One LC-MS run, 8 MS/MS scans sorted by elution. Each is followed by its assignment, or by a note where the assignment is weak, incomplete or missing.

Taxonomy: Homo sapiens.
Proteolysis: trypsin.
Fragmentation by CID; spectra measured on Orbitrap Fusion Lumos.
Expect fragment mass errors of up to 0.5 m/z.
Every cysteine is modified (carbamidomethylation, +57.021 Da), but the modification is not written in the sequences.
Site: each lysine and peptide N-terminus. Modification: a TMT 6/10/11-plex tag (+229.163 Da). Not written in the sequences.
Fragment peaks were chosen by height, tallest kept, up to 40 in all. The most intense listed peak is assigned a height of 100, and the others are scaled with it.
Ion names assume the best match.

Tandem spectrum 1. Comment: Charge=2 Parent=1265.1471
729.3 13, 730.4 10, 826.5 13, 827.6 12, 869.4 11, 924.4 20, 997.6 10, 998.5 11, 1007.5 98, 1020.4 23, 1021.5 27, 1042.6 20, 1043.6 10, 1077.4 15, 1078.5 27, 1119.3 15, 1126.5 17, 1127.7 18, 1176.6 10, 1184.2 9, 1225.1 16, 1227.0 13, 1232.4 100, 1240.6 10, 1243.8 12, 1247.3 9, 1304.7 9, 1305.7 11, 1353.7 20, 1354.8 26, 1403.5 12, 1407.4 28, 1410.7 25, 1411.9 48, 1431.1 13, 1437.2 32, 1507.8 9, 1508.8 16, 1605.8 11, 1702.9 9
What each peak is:
* 924.4 = y8
* 1021.5 = y9 +P
* 869.4 = b6
* 997.6 = b7 +Q
* 1126.5 = b8 +E
* 1240.6 = b10 +GG
* 1353.7 = b11 +L
* 1410.7 = b12 +G
* 1507.8 = b13 +P
* 729.3 = y7-H3PO4
* 826.5 = y8-H3PO4
* 1304.7 = y14-H3PO4
Proposed peptides: {"AAQQLQQEGGLGPPPPPPPS[Phospho]PR selected as M+1": 0.95}

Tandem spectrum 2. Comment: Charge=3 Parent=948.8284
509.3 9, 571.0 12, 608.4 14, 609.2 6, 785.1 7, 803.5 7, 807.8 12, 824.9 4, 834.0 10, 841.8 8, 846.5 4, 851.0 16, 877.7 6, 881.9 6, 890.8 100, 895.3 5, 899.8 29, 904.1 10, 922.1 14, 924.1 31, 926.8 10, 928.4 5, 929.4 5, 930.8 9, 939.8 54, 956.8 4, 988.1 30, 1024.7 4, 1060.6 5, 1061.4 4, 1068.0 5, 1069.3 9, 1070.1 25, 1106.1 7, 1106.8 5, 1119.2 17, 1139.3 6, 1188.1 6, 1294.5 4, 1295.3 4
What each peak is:
* 807.8 = y12^2+
* 1070.1 = y16^2+
* 509.3 = b3 +AAH
* 608.4 = b4 +V
* 890.8 = b20^3+
* 1024.7 = y7-NH3
* 899.8 = y14-H3PO4^2+
* 956.8 = y15-H3PO4^2+
* 803.5 = b13-H3PO4^2+
* 571.0 = y8^2+ or y13-H2O^3+
* 609.2 = b4 13C
Proposed peptides: {"AAHVPENS[Phospho]DTEQDVLTVKPVR selected as M+1": 0.70, "AAHVPENSDT[Phospho]EQDVLTVKPVR selected as M+1": 0.15}
Positional isomers that this scan does not fully resolve.

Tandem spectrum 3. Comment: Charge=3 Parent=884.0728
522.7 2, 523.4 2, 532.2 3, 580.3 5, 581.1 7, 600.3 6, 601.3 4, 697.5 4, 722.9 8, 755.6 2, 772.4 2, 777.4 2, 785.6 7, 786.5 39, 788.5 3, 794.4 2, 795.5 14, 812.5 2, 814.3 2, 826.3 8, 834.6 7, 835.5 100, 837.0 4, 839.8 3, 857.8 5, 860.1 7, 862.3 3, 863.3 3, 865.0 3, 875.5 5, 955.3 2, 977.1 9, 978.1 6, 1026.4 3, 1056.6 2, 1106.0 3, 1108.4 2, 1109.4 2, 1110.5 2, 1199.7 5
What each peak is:
* 600.3 = y6
* 862.3 = y8 +FD
* 977.1 = y9 +D
* 1108.4 = y10 +M
* 837.0 = b10^2+
* 522.7 = b6-H3PO4^2+
* 580.3 = b7-H3PO4^2+
* 722.9 = b9-H3PO4^2+
* 978.1 = y9 13C
Proposed peptides: {"SKGES[Phospho]DDFHMDFDSAVAPR selected as M+1": 0.55, "S[Phospho]KGESDDFHMDFDSAVAPR selected as M+1": 0.35}
Positional isomers that this scan does not fully resolve.

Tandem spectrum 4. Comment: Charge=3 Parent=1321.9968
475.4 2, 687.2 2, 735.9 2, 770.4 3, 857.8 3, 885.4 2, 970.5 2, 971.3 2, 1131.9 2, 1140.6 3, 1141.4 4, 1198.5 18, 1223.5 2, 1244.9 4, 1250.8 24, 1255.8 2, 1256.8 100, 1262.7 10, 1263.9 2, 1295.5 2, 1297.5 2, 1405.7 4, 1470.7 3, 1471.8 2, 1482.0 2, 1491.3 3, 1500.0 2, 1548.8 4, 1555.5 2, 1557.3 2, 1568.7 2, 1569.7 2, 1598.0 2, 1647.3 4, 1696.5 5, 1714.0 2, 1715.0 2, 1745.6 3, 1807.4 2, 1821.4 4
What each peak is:
* 475.4 = y2 +VK
* 1568.7 = y9
* 1598.0 = y21^2+
* 770.4 = b5
* 885.4 = b6 +D
* 1714.0 = b11
* 857.8 = b11^2+
* 1141.4 = b16^2+
* 1198.5 = b17^2+ +D
* 1405.7 = b19^2+ +GK
* 1470.7 = y9-H3PO4
* 1295.5 = y16-H2O^2+
* 1548.8 = y21-H3PO4^2+
* 1696.5 = b24-H3PO4^2+
* 1471.8 = y9-H3PO4 13C
* 1569.7 = y9 13C
* 1715.0 = b11 13C
Proposed peptides: {"NIVVDDITEQKPEPQ[Deamidated]DDGKS[Phospho]TES[Phospho]DVK": 0.65, "NIVVDDITEQ[Deamidated]KPEPQDDGKS[Phospho]TES[Phospho]DVK": 0.10, "NIVVDDITEQKPEPQDDGKS[Phospho]TES[Phospho]DVK selected as M+1": 0.05}
A deamidated peptide is hard to tell from a heavier isotope of the unmodified one.

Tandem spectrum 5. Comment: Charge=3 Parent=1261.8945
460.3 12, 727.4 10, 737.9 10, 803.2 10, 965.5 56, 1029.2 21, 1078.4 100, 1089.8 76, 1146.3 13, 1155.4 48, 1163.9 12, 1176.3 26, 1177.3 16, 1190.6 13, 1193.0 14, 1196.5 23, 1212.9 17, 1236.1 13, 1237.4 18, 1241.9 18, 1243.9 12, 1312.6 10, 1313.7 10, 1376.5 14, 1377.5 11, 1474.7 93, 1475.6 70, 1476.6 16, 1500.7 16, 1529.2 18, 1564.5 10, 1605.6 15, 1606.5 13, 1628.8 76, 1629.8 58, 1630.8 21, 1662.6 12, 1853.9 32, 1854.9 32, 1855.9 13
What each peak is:
* 1176.3 = y10
* 1474.7 = y13 +PSN
* 737.9 = y13^2+
* 1605.6 = y14 +M
* 965.5 = y17^2+ +PNL
* 1193.0 = y22^2+
* 1529.2 = y29^2+
* 1662.6 = y32^2+ +PGI
* 460.3 = b2 +TE
* 727.4 = b5 +PGI
* 1312.6 = b11
* 1628.8 = b15
* 1089.8 = b20^2+
* 1155.4 = b21^2+ +M
* 1376.5 = y13-H3PO4
* 803.2 = y6-NH3 or y14^2+
* 1078.4 = y19^2+ or y10-H3PO4
* 1500.7 = b13 or y28^2+
* 1177.3 = y10 13C
* 1313.7 = b11 13C
* 1475.6 = y13 13C
* 1606.5 = y14 13C
Proposed peptides: {"TEPGIGPEGNMSTGAPQ[Deamidated]PNLMPSNPDSGMYS[Phospho]PSR": 0.30, "TEPGIGPEGNMSTGAPQPNLMPSNPDSGMYS[Phospho]PSR selected as M+1": 0.30, "TEPGIGPEGNMSTGAPQPN[Deamidated]LMPSNPDSGMYS[Phospho]PSR": 0.15, "TEPGIGPEGNMSTGAPQPNLMPSNPDSGMYSPS[Phospho]R selected as M+1": 0.05}

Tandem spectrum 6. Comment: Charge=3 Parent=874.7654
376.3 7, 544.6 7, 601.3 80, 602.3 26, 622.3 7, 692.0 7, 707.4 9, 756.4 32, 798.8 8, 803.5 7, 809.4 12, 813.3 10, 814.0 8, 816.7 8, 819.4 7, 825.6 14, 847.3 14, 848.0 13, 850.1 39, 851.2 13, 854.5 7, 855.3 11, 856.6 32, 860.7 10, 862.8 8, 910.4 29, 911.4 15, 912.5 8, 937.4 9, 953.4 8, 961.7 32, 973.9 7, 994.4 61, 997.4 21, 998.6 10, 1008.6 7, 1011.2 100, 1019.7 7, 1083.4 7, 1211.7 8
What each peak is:
* 601.3 = y5
* 813.3 = y7 +LV
* 910.4 = y8 +P
* 997.4 = y9 +S
* 953.4 = y16^2+
* 756.4 = b10^2+
* 856.6 = b12^2+ +LS
* 1083.4 = y19-H3PO4^2+
* 994.4 = b6-NH3
* 707.4 = b10-H3PO4^2+
* 847.3 = b12-H2O^2+
* 961.7 = b14^2+ or y17-H3PO4^2+
* 1011.2 = b15^2+ or b6
* 911.4 = y8 13C
* 998.6 = y9 13C
Proposed peptides: {"QLMNQS[Phospho]QNEELSPLVPVETR selected as M+1": 0.80, "QLMNQSQNEELS[Phospho]PLVPVETR selected as M+1": 0.10}
Positional isomers that this scan does not fully resolve.

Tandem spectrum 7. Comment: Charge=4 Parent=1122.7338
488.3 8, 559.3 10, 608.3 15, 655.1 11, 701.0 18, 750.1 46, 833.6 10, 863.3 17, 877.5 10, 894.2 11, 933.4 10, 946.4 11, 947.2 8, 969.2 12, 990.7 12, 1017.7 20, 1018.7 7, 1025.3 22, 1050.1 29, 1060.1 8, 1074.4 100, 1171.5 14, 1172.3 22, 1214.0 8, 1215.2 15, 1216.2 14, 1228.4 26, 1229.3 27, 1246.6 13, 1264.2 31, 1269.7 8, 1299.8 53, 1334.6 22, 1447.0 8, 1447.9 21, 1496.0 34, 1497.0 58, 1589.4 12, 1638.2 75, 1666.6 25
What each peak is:
* 488.3 = y4
* 655.1 = y5 +S[Phospho]
* 894.2 = y8 +PAA
* 608.3 = y11^2+ +GPS[Phospho]
* 750.1 = y13^2+ +PW
* 946.4 = y16^2+ +S[Phospho]PE
* 1017.7 = y18^2+ +AA
* 833.6 = b14^2+
* 1171.5 = b20^2+
* 1228.4 = b21^2+ +L
* 1496.0 = b26^2+
* 559.3 = y11-H3PO4^2+
* 701.0 = y13-H3PO4^2+
* 1025.3 = y19-H3PO4^2+
* 1246.6 = y22-H2O^2+
* 1074.4 = y19^2+ or y20-H3PO4^2+
Proposed peptides: {"QSHFPETLGPPSASSPES[Phospho]PVLAAS[Phospho]PEPWGPS[Phospho]PAAS[Phospho]PESR": 0.25, "QSHFPETLGPPSASS[Phospho]PESPVLAAS[Phospho]PEPWGPS[Phospho]PAAS[Phospho]PESR": 0.25, "QSHFPETLGPPSASS[Phospho]PES[Phospho]PVLAASPEPWGPS[Phospho]PAAS[Phospho]PESR": 0.10}
Positional isomers that this scan does not fully resolve.

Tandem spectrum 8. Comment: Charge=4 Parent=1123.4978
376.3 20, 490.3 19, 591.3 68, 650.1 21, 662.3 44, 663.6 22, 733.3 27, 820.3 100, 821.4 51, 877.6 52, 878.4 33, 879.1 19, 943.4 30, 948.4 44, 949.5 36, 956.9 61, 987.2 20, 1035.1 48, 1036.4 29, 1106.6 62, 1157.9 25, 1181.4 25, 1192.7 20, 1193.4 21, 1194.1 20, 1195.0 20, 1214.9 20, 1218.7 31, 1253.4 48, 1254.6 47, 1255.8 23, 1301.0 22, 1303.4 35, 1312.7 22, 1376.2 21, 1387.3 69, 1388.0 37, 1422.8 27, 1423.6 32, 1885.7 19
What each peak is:
* 376.3 = y1 +K
* 490.3 = y2 +N
* 591.3 = y3 +T
* 662.3 = y4 +A
* 733.3 = y5 +A
* 820.3 = y6 +S
* 1303.4 = y22^2+
* 948.4 = b7
* 1106.6 = b9 +SA
* 1253.4 = b10 +F
* 1885.7 = b16
* 943.4 = b16^2+
* 987.2 = b17^2+ +S
* 1157.9 = b20^2+ +IDL
* 1193.4 = b21^2+ +A
* 1387.3 = b24^2+ +EQM
* 1422.8 = b25^2+ +A
* 1194.1 = y20-H2O^2+
* 1376.2 = y24-H3PO4^2+
* 821.4 = y6 13C
* 1254.6 = b10 13C
Proposed peptides: {"SQSEESASAFSADDLMSIDLAEQMANDSDDS[Phospho]ISAATNK selected as M+1": 0.40, "SQSEESASAFSADDLMSIDLAEQMANDS[Phospho]DDSISAATNK selected as M+1": 0.40, "SQSEESASAFSADDLMSIDLAEQMAN[Deamidated]DS[Phospho]DDSISAATNK": 0.05}